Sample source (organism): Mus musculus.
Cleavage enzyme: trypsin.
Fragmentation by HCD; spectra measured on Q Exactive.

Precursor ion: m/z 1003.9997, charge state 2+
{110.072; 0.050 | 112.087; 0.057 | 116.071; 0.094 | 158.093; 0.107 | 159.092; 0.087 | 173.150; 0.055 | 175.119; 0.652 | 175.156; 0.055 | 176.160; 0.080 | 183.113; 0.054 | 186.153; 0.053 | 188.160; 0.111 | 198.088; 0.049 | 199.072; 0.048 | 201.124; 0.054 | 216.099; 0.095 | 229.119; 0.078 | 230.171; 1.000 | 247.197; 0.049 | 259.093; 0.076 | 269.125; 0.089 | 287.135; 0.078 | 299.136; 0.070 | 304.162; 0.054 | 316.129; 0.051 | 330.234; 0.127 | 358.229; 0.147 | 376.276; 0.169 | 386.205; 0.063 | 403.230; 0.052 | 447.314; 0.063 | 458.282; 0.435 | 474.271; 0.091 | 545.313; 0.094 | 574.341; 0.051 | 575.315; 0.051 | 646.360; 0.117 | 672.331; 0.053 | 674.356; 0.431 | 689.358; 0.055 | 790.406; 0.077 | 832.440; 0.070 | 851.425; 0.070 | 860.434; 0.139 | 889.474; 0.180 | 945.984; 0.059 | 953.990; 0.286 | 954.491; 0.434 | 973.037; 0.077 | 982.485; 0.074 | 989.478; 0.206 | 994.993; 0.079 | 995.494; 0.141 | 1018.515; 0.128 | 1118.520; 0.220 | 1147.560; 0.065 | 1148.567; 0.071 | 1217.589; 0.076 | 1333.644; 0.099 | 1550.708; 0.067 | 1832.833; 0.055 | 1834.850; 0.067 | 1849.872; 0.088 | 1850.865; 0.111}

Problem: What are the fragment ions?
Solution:
m/z 230.17: cleaved tag
m/z 175.12: y(1)
m/z 458.28: b(1)
m/z 674.36: b(3)
m/z 1118.52: b(6)
m/z 989.48: b(5)
m/z 889.47: y(8)
m/z 995.49: precursor-H2O^2 iso1
m/z 860.43: b(4)
m/z 1018.52: y(9)
m/z 646.36: a(3)
m/z 158.09: y(1)-NH3
m/z 1333.64: y(11)
m/z 216.10: TN internal
m/z 545.31: b(2)
m/z 474.27: y(4)
m/z 159.09: Imm-W
m/z 994.99: precursor-H2O^2
m/z 287.14: y(2)-NH3
m/z 229.12: EV internal
m/z 790.41: y(7)
m/z 1217.59: b(7)
m/z 259.09: EE internal
m/z 1148.57: y(10) iso1
m/z 832.44: a(4)
m/z 1147.56: y(10)
m/z 386.21: y(3)-NH3
m/z 112.09: Imm-R-NH3
m/z 689.36: y(6)
m/z 304.16: y(2)
m/z 201.12: VT internal
m/z 183.11: VT-H2O internal
m/z 672.33: y(6)-NH3
m/z 403.23: y(3)
m/z 316.13: EW internal
m/z 575.32: y(5)
m/z 198.09: TN-H2O internal

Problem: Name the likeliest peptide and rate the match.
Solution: [TMT6plex]-K[Succinyl]SEWEEVTNTAVER
Assignment confidence: 0.90